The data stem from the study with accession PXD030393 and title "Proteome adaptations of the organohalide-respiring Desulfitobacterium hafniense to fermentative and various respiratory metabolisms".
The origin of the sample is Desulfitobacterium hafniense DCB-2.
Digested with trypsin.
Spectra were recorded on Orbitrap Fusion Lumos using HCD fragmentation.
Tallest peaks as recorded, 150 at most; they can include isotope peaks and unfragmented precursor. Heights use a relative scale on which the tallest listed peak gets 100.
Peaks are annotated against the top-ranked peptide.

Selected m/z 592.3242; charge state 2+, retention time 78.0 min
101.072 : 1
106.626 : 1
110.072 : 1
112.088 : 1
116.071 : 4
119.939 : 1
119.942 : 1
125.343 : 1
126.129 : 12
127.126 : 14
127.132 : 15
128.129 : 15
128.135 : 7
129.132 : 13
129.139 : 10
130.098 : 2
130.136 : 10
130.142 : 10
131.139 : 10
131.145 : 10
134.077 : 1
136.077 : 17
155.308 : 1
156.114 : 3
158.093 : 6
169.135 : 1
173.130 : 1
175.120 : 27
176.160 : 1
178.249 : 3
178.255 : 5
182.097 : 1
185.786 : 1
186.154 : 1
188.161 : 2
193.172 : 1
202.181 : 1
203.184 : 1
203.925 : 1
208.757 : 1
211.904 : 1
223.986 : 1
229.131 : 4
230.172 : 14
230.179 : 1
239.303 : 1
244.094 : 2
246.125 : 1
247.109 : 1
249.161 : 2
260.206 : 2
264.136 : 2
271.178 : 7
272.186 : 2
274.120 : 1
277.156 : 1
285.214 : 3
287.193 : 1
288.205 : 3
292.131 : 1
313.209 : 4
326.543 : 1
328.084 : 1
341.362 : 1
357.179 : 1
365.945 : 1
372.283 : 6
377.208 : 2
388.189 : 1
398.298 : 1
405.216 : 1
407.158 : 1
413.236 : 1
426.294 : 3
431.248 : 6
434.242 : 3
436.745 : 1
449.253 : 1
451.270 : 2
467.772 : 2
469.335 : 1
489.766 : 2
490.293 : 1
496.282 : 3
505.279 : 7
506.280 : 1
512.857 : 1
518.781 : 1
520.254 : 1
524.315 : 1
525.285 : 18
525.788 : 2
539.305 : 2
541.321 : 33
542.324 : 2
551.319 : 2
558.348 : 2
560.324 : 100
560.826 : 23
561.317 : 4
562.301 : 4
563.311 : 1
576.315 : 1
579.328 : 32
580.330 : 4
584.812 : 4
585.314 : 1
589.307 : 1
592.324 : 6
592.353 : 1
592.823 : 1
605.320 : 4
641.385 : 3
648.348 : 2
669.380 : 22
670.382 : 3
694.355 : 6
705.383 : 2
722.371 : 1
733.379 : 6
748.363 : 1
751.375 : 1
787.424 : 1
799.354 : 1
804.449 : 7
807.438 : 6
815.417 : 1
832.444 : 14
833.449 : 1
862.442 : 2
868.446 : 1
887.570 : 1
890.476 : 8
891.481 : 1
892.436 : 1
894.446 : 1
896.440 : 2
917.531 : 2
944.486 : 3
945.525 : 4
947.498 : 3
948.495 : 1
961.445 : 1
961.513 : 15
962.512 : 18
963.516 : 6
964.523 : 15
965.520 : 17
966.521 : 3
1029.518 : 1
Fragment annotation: 101.072 (imm Q), 112.088 (imm R-NH3), 126.129 (reporter), 127.126 (reporter), 127.132 (reporter), 128.129 (reporter), 128.135 (reporter), 129.132 (reporter), 129.139 (reporter), 130.136 (reporter), 130.142 (reporter), 131.139 (reporter), 131.145 (reporter), 136.077 (imm Y), 158.093 (y1-NH3), 175.120 (y1), 230.172 (whole tag), 271.178 (y2-NH3), 288.205 (y2), 357.179 (internal-LDQ), 377.208 (b1), 405.216 (internal-QYL), 407.158 (internal-DQY), 426.294 (b2-CH4SO), 434.242 (y3-NH3), 451.270 (y3), 490.293 (b2), 541.321 (b3-CH4SO), 542.324 (b3-CH4SO isotope), 560.324 (parent-CH4SO 2+), 560.826 (parent-CH4SO 2+ isotope), 561.317 (y4-H2O), 562.301 (y4-NH3), 579.328 (y4), 580.330 (y4 isotope), 592.324 (parent 2+), 592.823 (parent 2+ isotope), 605.320 (b3), 669.380 (b4-CH4SO), 670.382 (b4-CH4SO isotope), 694.355 (y5), 705.383 (a4), 733.379 (b4), 807.438 (y6), 832.444 (b5-CH4SO), 833.449 (b5-CH4SO isotope), 868.446 (a5), 896.440 (b5), 945.525 (b6-CH4SO)
Hits:
- [TMT6plex]-M[Oxidation]LDQYLR [99%]
Error: +5.8 ppm
Intensity explained: 66%
Bonds covered: 6 of 6
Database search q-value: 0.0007
From protein: Phage shock protein A, PspA (Dhaf_3317, B8G2I5)
Protein positions: 28-34
Species: Desulfitobacterium hafniense
Precursor neutral mass: 1182.634 Da
Residues whose order the peaks leave open: none